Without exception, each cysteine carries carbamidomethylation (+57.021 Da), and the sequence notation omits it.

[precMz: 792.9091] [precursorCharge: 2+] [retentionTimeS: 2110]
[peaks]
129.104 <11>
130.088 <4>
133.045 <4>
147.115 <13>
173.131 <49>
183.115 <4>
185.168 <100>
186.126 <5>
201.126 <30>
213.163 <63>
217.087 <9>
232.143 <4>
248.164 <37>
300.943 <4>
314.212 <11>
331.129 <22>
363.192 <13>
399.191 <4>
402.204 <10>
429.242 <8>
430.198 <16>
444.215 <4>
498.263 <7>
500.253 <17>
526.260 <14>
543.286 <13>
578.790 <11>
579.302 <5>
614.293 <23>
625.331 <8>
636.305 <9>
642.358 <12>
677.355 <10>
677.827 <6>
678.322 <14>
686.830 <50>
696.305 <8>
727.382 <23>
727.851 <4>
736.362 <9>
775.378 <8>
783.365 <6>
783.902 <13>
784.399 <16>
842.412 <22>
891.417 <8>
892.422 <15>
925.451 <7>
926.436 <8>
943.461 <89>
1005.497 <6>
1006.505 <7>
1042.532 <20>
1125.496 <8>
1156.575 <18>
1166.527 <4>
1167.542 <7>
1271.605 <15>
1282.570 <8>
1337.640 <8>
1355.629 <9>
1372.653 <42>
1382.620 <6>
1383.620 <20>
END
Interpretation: LVTDNVTDINHDTK (prob. 99%)
Chemical formula: C66H109N19O26
Share of listed intensity explained: 84%
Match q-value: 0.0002
Observed mass: 1583.804 Da
Order not fixed by the main ion series: none
Interpreted peaks: y1-H2O 129.10, y1-NH3 130.09, y1 147.12, internal VT-CO 173.13, internal VT-H2O 183.12, a2 185.17, internal VT 201.13, b2 213.16, internal TD 217.09, y2 248.16, b3 314.21, internal TDN 331.13, y3 363.19, b4 429.24, internal VTDN 430.20, internal TDIN 444.22, y4 500.25, b5-NH3 526.26, b5 543.29, y10 2+ 578.79, y5 614.29, b6-NH3 625.33, y11 2+ 636.31, b6 642.36, y12-H2O 2+ 677.83, y12-NH3 2+ 678.32, y12 2+ 686.83, y6 727.38, y13-NH3 2+ 727.85, y13 2+ 736.36, precursor-H2O 2+ 783.90, precursor-NH3 2+ 784.40, y7 842.41, y8-H2O 925.45, y8-NH3 926.44, y8 943.46, y9 1042.53, y10 1156.58, y11 1271.61, b12 1337.64, y12-NH3 1355.63, y12 1372.65

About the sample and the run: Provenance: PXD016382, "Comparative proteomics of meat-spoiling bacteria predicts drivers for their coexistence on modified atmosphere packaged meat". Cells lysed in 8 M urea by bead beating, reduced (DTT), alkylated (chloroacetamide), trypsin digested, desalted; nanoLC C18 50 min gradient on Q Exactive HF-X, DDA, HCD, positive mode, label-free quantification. Sample details: material: bacterial cells; medium: meat simulation medium; time: exponential growth phase. The enzyme used for digestion was trypsin. Recorded with HCD fragmentation (instrument: Q Exactive HF-X).